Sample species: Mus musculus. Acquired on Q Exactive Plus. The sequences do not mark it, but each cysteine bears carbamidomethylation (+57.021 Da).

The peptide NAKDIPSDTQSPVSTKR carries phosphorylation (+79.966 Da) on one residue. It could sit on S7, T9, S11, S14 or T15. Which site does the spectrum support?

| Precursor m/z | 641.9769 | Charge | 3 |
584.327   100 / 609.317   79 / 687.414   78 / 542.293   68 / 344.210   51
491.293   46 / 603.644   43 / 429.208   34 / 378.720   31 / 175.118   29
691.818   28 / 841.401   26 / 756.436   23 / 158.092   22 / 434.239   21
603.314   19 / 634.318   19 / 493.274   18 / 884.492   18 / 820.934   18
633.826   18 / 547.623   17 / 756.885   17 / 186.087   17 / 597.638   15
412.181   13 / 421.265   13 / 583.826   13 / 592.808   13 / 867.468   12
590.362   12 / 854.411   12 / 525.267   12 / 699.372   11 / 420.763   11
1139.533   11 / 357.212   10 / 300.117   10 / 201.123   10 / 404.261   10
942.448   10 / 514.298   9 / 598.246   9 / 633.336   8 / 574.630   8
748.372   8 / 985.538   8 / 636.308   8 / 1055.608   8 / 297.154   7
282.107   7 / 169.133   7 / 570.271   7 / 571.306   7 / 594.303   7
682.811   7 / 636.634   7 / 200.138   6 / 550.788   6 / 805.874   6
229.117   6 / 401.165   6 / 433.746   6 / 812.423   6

The peptide is NAKDIPSDTQS[+79.9663]PVSTKR; the site is S11. On the basis of y7 at 854.411 and b9 at 942.448, the site that fits is S11, not T9. Judged by y6++ at 344.210, y4 at 491.293 and y6 at 687.414, the fit is to S11 and not to S14. The signal assigned to b8 at 841.401, y7 at 854.411 and b9 at 942.448 is compatible with S11 and not with S7.

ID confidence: 0.99
Ion assignments:
a2 158.092
y1 175.118
b2 186.087
AK internal 200.138
DI-CO internal 201.123
DI internal 229.117
PSD-H2O internal 282.107
b3-NH3 297.154
PSD internal 300.117
y6++ 344.210
KDI internal 357.212
y7-H3PO4++ 378.720
PSDT internal 401.165
y3 404.261
b4-NH3 412.181
b4 429.208
y4 491.293
y9-H3PO4++ 493.274
a5 514.298
b5-NH3 525.267
b5 542.293
y10-H3PO4++ 550.788
b11-H3PO4++ 570.271
y5 590.362
y11-H3PO4++ 594.303
p-H3PO4+++ 609.317
y12-H2O++ 682.811
y6 687.414
y12++ 691.818
y13-H3PO4++ 699.372
y7-H3PO4 756.436
y14-H3PO4++ 756.885
y14++ 805.874
y15-H3PO4++ 820.934
b8 841.401
y7 854.411
y8-H3PO4 884.492
b9 942.448
y9-H3PO4 985.538
b11-H3PO4 1139.533